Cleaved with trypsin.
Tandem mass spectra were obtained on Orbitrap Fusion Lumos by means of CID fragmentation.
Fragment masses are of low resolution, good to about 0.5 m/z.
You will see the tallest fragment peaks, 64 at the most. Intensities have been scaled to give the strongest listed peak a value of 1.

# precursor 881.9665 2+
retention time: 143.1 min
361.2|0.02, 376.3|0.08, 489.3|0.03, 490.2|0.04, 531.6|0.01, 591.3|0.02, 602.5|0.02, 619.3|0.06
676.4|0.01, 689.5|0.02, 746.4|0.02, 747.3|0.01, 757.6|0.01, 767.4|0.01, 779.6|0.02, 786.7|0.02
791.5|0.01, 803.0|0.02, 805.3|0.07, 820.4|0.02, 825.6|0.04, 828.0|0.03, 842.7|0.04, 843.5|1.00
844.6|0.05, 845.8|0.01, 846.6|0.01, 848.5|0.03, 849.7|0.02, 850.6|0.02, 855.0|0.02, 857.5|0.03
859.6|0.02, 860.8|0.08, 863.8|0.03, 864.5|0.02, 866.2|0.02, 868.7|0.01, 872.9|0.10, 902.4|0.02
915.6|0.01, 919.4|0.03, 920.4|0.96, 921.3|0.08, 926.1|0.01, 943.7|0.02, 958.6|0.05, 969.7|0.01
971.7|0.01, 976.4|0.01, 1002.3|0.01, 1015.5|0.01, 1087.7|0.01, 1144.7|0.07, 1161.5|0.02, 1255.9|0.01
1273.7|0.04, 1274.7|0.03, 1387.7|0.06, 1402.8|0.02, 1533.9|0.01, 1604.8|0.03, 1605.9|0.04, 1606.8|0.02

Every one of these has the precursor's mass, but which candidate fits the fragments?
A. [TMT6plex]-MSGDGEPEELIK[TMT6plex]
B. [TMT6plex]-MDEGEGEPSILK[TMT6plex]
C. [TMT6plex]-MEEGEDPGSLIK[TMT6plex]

C, i.e. [TMT6plex]-MEEGEDPGSLIK[TMT6plex]. Matched b and y ions by option: 9 for A, 13 for B and 19 for C.

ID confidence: very strong
What each peak is:
  376.3 y1
  489.3 y2
  490.2 b2
  602.5 y3
  619.3 b3
  689.5 y4
  805.3 b5
  825.6 y6-H2O
  843.5 y6
  844.6 y6 13C
  872.9 p-H2O++
  920.4 b6
  921.3 b6 13C
  958.6 y7
  1144.7 y9
  1161.5 b9
  1273.7 y10
  1387.7 b11
  1402.8 y11